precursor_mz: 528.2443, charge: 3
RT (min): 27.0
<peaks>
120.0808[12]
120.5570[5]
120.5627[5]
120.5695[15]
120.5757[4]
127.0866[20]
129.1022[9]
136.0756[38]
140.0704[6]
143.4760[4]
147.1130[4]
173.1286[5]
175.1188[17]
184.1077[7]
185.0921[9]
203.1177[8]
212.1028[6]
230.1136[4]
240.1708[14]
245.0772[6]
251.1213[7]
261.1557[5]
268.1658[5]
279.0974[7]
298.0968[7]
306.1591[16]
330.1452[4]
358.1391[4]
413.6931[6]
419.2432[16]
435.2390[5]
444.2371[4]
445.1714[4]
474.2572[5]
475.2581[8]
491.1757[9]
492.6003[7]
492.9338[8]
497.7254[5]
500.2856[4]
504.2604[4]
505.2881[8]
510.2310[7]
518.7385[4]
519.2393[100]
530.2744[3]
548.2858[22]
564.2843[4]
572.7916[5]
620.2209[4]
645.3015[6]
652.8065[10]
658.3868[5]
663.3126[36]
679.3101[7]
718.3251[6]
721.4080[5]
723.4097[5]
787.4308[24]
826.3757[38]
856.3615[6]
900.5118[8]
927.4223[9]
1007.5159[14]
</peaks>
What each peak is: imm. Y 136.0756; y1+ 175.1188; y8+ 1007.5159; imm. F 120.0808; y10++ 652.8065; a2+ 251.1213; y11++ 718.3251; y9++ 572.7916; y8++ 504.2604
Putative peptide: FMC[Carbamidomethyl]HPSVAK[Carboxymethyl]EYR
Est. probability: 35%
Measured neutral mass: 1581.711 Da

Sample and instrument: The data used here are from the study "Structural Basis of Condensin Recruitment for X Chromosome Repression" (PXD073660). Sample source (organism): Caenorhabditis elegans. The sample: treatment: BS3 cross-linking; dose: 0.5 mM BS3; extract: in-gel trypsin digest of cross-linked bands. Peptides were produced with trypsin as the protease. The instrument in this experiment was Orbitrap Ascend.